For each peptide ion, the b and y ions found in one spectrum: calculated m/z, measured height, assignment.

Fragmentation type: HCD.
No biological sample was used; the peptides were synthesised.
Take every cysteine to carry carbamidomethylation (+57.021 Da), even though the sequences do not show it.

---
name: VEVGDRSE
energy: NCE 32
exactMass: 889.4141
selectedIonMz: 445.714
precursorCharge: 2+
ms2:
  662.310: 1000  # y6
  563.242: 570  # y5
  229.118: 400  # b2
  791.353: 330  # y7
  391.194: 100  # y3
  506.221: 50  # y4

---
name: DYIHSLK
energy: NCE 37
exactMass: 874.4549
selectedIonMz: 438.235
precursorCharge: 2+
ms2:
  347.229: 1000  # y3
  147.113: 840  # y1
  484.288: 830  # y4
  597.372: 410  # y5
  279.098: 370  # b2
  260.197: 230  # y2
  242.648: 180  # y4 2+
  529.241: 130  # b4
  616.273: 80  # b5
  299.190: 60  # y5 2+
  380.721: 30  # y6 2+
  760.435: 20  # y6
  392.182: 10  # b3

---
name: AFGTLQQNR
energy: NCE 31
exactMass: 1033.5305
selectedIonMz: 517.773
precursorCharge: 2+
ms2:
  816.432: 1000  # y7
  545.279: 400  # y4
  658.363: 330  # y5
  219.113: 200  # b2
  417.220: 170  # y3
  759.411: 150  # y6
  276.134: 60  # b3
  289.162: 60  # y2
  175.119: 40  # y1
  329.685: 40  # y5 2+
  377.182: 40  # b4
  482.254: 30  # y8 2+
  963.501: 20  # y8
  380.209: 10  # y6 2+
  408.720: 10  # y7 2+

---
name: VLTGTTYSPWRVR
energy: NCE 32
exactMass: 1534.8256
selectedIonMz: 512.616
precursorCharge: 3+
ms2:
  662.344: 1000  # y11 2+
  611.820: 220  # y10 2+
  718.886: 180  # y12 2+
  213.160: 100  # b2
  175.119: 90  # y1
  583.309: 60  # y9 2+
  482.262: 40  # y7 2+
  532.785: 40  # y8 2+
  357.214: 20  # y5 2+
  713.421: 20  # y5
  400.730: 10  # y6 2+
  800.453: 10  # y6
  963.516: 10  # y7

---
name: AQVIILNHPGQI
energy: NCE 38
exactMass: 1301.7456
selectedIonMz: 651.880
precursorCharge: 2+
ms2:
  200.103: 1000  # b2
  299.171: 350  # b3
  414.235: 280  # y4
  891.505: 130  # y8
  778.421: 90  # y7
  1004.589: 90  # y9
  665.337: 80  # y6
  551.294: 70  # y5
  412.255: 50  # b4
  1103.657: 50  # y10
  260.160: 30  # y2
  317.182: 30  # y3
  132.102: 10  # y1

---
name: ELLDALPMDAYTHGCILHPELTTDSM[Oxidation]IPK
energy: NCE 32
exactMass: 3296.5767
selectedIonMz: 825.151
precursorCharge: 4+
ms2:
  881.747: 1000  # y23 3+
  244.166: 629  # y2
  243.134: 457  # b2
  1021.523: 222  # y9
  1247.619: 222  # y11
  919.441: 173  # y24 3+
  914.453: 136  # y16 2+
  1322.116: 136  # y23 2+
  624.313: 123  # y11 2+
  885.942: 123  # y15 2+
  982.982: 123  # y17 2+
  147.113: 111  # y1
  542.282: 111  # b5
  591.317: 111  # y5
  1033.506: 111  # y18 2+
  908.439: 99  # y8
  1115.038: 86  # y19 2+
  1150.566: 86  # y10
  767.373: 74  # y20 3+
  1208.070: 74  # y21 2+
  356.218: 62  # b3
  692.842: 62  # y12 2+
  981.463: 62  # y26 3+
  1397.657: 62  # b25 2+
  471.245: 49  # b4
  805.716: 49  # y21 3+
  849.396: 49  # y22 3+
  943.120: 49  # y25 3+
  1273.590: 49  # y22 2+
  655.366: 37  # b6
  1384.678: 37  # y12
  357.250: 25  # y3
  749.385: 25  # y13 2+
  797.389: 25  # b21 3+
  883.459: 25  # b8
  1019.157: 25  # y27 3+
  1074.516: 25  # b19 2+
  689.340: 12  # y18 3+

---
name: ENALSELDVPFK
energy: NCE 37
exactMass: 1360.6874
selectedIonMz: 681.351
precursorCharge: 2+
ms2:
  391.234: 1000  # y3
  244.093: 260  # b2
  315.130: 190  # b3
  294.181: 170  # y2
  490.302: 170  # y4
  934.488: 130  # y8
  147.113: 120  # y1
  718.413: 50  # y6
  605.329: 40  # y5
  847.456: 40  # y7
  1047.572: 30  # y9
  1118.609: 20  # y10

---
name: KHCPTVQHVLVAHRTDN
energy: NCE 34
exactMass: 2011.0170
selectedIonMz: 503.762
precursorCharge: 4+
ms2:
  713.333: 1000  # y6
  494.743: 847  # b8 2+
  581.310: 731  # y10 2+
  642.295: 718  # y5
  925.485: 693  # y8
  812.401: 679  # y7
  544.277: 628  # b9 2+
  133.061: 475  # y1
  505.237: 475  # y4
  600.819: 410  # b10 2+
  512.780: 359  # y9 2+
  321.651: 346  # y5 2+
  628.648: 333  # y16 3+
  793.924: 295  # y14 2+
  357.170: 269  # y6 2+
  529.618: 256  # y14 3+
  582.962: 256  # y15 3+
  266.161: 244  # b2
  426.192: 244  # b3
  463.246: 231  # y8 2+
  645.339: 218  # y11 2+
  624.292: 205  # b5
  851.419: 192  # b7
  1024.553: 192  # y9
  406.704: 180  # y7 2+
  694.873: 180  # y12 2+
  745.397: 180  # y13 2+
  387.876: 167  # y10 3+
  312.650: 154  # b5 2+
  650.353: 141  # b11 2+
  363.187: 128  # b9 3+
  400.882: 103  # b10 3+
  685.872: 90  # b12 2+
  873.939: 77  # y15 2+
  497.267: 64  # y13 3+
  627.328: 64  # b16 3+
  1161.612: 51  # y10
  330.164: 38  # b8 3+

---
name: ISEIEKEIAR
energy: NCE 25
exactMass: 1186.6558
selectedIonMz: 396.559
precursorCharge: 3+
ms2:
  537.793: 1000  # y9 2+
  429.756: 120  # y7 2+
  494.277: 120  # y8 2+
  745.420: 100  # y6
  488.283: 70  # y4
  616.378: 70  # y5
  359.240: 40  # y3
  858.504: 40  # y7
  201.123: 30  # b2
  330.166: 30  # b3
  175.119: 20  # y1
  246.156: 20  # y2
  308.692: 20  # y5 2+
  373.214: 20  # y6 2+